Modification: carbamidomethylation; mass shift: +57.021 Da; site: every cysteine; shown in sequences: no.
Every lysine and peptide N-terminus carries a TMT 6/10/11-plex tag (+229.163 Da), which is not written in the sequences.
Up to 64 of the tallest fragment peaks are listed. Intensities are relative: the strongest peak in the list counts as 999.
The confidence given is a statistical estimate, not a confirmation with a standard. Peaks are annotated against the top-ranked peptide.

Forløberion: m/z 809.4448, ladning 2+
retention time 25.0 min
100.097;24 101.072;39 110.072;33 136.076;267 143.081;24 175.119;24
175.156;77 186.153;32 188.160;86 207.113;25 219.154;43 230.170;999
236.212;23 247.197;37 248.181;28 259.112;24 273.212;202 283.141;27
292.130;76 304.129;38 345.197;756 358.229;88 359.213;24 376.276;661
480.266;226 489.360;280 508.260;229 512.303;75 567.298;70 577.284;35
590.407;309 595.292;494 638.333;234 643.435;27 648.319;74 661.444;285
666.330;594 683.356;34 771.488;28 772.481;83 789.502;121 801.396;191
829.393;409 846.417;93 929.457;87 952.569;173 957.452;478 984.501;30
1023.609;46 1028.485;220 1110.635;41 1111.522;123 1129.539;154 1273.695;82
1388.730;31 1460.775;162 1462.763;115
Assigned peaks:
mz,ion
376.276,y1
489.360,y2
590.407,y3
661.444,y4
789.502,y5
952.569,y6
1023.609,y7
512.303,y7^2+
1110.635,y8
1273.695,y9
345.197,b1
508.260,b2
595.292,b3
666.330,b4
829.393,b5
957.452,b6
1028.485,b7
1129.539,b8
643.435,y4-H2O
771.488,y5-H2O
772.481,y5-NH3
577.284,b3-H2O
648.319,b4-H2O
1111.522,b8-H2O
480.266,a2
567.298,a3
638.333,a4
801.396,a5
929.457,a6
292.130,int YQ
101.072,Imm-Q
136.076,Imm-Y
230.170,whole tag
Ranked matches:
  DYSAYQATIK: high
Modifications: only the fixed ones | Elemental formula: C68[13C]8H118N14[15N]2O22 | Calculated mass: 1616.8816 Da | Error: -4.0 ppm | Share of listed intensity explained: 86% | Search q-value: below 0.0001 | Precursor neutral mass: 1616.875 Da | Residues whose order the peaks leave open: none

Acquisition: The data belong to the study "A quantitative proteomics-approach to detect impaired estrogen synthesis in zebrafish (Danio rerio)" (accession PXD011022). Source species: Danio rerio. Recorded for this sample: material: testis; time: 21 days exposure. Protein cleavage by trypsin. Measurements were performed with Q Exactive as the instrument.